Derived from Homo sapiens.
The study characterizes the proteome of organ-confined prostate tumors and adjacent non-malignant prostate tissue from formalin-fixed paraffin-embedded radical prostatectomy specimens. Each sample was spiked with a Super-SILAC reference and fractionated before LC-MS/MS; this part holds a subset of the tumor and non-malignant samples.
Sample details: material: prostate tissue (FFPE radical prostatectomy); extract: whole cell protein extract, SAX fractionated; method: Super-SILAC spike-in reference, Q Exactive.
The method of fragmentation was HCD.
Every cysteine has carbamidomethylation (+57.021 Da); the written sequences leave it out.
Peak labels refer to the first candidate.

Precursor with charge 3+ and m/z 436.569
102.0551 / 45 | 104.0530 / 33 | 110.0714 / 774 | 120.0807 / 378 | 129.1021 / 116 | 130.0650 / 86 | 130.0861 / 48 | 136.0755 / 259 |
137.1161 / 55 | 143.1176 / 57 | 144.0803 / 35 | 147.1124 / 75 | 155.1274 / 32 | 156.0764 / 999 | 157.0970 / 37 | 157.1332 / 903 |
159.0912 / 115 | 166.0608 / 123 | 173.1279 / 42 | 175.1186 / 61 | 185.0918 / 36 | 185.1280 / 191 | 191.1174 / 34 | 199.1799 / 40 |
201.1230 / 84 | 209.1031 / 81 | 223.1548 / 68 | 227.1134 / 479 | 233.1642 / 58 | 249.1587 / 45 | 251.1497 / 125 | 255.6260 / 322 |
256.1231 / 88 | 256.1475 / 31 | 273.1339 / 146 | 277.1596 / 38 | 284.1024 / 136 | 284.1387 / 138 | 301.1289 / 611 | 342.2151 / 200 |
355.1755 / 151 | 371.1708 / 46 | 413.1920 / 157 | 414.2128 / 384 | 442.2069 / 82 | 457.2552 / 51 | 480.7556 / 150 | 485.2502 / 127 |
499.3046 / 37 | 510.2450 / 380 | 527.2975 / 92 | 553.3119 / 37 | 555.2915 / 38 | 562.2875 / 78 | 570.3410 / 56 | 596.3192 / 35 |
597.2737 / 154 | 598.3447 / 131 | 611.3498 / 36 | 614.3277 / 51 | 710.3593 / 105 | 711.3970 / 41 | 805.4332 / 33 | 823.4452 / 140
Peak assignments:
110.0714	immonium H
136.0755	immonium Y
156.0764	y1
157.0970	int. SP-CO
157.1332	a2
159.0912	immonium W
173.1279	int. LS-CO
185.0918	int. SP
185.1280	b2
201.1230	int. LS
209.1031	y2-H2O
223.1548	int. HL-CO
227.1134	y2
251.1497	int. HL
255.6260	y4(2+)
273.1339	int. YH-CO
284.1387	int. PW
301.1289	int. YH
355.1755	int. PWA
371.1708	int. SPW
413.1920	y3
414.2128	int. LYH
442.2069	int. SPWA
457.2552	a4
480.7556	y8(2+)
485.2502	b4
510.2450	y4
527.2975	int. LYHL
562.2875	y9(2+)
597.2737	y5
710.3593	y6
805.4332	y7-H2O
823.4452	y7
Candidate peptides:
1. ALYHLLSPWAH (near certain)
Elemental formula: C64H90N16O14
Share of listed intensity explained: 77%
Protein match: TBC1 domain family member 8B (TBC1D8B, Q0IIM8)
Location: 845-855
Protein's organism: Homo sapiens
Order taken from the database: A1-L2